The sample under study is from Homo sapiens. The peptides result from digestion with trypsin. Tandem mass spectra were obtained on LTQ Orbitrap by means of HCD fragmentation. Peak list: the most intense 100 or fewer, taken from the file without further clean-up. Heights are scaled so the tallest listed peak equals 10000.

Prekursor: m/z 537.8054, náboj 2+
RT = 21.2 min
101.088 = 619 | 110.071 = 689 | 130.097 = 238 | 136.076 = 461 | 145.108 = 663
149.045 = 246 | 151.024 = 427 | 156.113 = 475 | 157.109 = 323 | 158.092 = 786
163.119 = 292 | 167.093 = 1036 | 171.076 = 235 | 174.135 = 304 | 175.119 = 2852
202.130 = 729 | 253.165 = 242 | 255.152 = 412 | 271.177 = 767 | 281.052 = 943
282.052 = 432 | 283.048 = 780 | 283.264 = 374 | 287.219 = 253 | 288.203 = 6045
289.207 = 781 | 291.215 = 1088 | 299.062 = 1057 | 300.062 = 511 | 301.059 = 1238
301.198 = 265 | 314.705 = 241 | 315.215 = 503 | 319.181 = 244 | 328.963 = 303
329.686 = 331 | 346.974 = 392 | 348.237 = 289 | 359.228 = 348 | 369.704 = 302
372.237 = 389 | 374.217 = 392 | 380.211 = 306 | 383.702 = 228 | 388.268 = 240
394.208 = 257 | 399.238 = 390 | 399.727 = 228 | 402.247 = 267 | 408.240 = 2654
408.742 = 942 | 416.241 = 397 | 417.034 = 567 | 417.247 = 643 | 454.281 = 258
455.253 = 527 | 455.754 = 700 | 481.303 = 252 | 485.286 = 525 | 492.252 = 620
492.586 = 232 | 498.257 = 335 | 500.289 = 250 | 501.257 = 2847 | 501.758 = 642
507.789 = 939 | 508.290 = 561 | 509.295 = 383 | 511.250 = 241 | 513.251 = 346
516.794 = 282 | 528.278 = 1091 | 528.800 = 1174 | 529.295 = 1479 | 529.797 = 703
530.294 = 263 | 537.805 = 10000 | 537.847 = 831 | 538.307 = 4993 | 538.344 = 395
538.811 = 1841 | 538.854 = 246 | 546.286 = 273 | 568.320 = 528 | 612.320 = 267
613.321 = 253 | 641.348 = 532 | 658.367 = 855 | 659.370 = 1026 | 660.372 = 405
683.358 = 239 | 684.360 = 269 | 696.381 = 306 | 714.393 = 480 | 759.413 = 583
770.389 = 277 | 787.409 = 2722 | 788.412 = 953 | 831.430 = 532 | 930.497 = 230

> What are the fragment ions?
- 175.119: y1
- 288.203: y2
- 417.247: y3
- 546.286: y4
- 659.370: y5
- 408.240: y6 2+
- 416.241: b2
- 658.367: b4
- 329.686: b4 2+
- 787.409: b5
- 394.208: b5 2+
- 157.109: y1-H2O
- 158.092: y1-NH3
- 271.177: y2-NH3
- 399.238: y3-H2O
- 528.278: y4-H2O
- 399.727: y6-NH3 2+
- 770.389: b5-NH3
- 759.413: a5
- 528.800: prec-H2O 2+
- 529.295: prec-NH3 2+
- 537.805: prec 2+
- 145.108: whole tag
- 289.207: y2 isotope
- 408.742: y6 2+ isotope
- 529.797: prec-NH3 2+ isotope
- 530.294: prec-NH3 2+ 2nd isotope
- 538.307: prec 2+ isotope
- 538.811: prec 2+ 2nd isotope
- 660.372: y5 isotope
- 788.412: b5 isotope

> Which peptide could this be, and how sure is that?
(itraq4)-DRIEEIR
Confidence in the match: secure, 99%
Other candidates: -

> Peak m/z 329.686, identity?
That's b4 2+ at m/z 329.686, in other words the first 4 residues (DRIE), charge 2+.

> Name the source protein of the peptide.
Mimecan (OGN, P20774), residues 265 to 271; it is shared, with other genes numbering 1.

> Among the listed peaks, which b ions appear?
b2, b4 and b5.

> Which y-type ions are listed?
y1, y2, y3, y4, y5 and y6.